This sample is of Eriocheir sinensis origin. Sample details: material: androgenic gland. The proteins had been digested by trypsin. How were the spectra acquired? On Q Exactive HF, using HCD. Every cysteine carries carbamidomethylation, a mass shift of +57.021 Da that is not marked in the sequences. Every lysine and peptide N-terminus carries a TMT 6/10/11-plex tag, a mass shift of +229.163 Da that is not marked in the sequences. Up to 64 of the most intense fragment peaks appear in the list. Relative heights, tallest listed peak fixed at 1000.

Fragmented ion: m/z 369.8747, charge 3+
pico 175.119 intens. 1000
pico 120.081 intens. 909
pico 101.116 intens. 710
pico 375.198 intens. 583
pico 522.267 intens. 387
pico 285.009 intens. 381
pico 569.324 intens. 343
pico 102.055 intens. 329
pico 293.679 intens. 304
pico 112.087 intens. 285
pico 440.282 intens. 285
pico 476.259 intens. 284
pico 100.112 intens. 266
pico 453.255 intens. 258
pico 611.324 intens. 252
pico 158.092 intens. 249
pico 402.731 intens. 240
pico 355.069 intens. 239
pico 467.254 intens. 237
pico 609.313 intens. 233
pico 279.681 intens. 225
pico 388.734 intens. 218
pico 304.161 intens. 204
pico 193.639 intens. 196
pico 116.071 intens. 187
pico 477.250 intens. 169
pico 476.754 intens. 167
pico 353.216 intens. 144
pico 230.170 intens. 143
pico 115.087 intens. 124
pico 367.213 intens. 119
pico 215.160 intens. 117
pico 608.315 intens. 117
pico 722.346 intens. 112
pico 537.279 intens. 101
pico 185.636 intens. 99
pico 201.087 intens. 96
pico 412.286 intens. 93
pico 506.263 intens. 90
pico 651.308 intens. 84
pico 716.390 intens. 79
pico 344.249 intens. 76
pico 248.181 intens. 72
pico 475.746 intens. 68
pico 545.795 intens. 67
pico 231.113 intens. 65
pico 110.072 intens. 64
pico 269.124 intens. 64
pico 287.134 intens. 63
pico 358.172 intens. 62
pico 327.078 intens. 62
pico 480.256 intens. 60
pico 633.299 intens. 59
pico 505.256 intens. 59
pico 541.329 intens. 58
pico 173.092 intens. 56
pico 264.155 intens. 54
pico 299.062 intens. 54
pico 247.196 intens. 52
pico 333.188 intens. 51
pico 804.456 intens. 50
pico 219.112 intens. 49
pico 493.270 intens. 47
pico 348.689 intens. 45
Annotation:
175.119  y1
304.161  y2
375.198  y3
522.267  y4
651.308  y5
722.346  y6
193.639  b1++
293.679  b3++
367.213  b4++
804.456  b5
402.731  b5++
467.254  b6++
158.092  y1-NH3
287.134  y2-NH3
358.172  y3-NH3
633.299  y5-H2O
440.282  b2-NH3
569.324  b3-NH3
716.390  b4-NH3
173.092  int. AE-CO
201.087  int. AE
219.112  int. FA
102.055  imm(E)
112.087  imm(R-NH3)
120.081  imm(F)
230.170  tag ion
Interpretation: RAEFAER
Estimated confidence: 99%
Modifications: only the fixed ones; Precursor mass error: -1.1 ppm; Explained intensity: 54%; Bond coverage: 6 of 6; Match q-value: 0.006; Source protein: Tropomyosin (A4URH3); Position in protein: 238-244; Neutral mass: 1106.602 Da; Peptide ends: one end was not made by the enzyme; Order not fixed by the main ion series: none